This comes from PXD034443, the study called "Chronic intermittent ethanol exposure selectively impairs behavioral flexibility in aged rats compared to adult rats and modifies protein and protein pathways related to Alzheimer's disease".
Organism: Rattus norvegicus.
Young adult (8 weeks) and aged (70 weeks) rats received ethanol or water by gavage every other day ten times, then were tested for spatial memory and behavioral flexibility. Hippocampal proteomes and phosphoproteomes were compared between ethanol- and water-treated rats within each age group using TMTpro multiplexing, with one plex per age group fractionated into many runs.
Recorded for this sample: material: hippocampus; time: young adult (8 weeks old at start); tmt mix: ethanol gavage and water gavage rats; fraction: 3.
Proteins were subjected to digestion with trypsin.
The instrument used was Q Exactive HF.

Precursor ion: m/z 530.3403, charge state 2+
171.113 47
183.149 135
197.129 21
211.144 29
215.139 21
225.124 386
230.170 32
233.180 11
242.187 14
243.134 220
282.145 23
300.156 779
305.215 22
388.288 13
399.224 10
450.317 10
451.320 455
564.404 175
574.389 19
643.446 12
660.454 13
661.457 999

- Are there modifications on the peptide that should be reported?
  Yes, modified as follows: acetylation on the N-terminus and a TMTpro tag on K7.

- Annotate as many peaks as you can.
  451.320: y1
564.404: y2
661.457: y3
243.134: b2
300.156: b3
399.224: b4
643.446: y3-H2O
225.124: b2-H2O
282.145: b3-H2O
215.139: a2
171.113: internal IG
183.149: internal PI-CO
197.129: internal VP
211.144: internal PI
305.215: tag ion

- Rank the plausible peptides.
    [Acetyl]-SIGVPIK[TMTpro] (confident)

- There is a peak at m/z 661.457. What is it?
  m/z 661.457 is identified as y3, representing the last 3 residues (PIK), charge 1+.

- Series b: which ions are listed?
  b2, b3 and b4.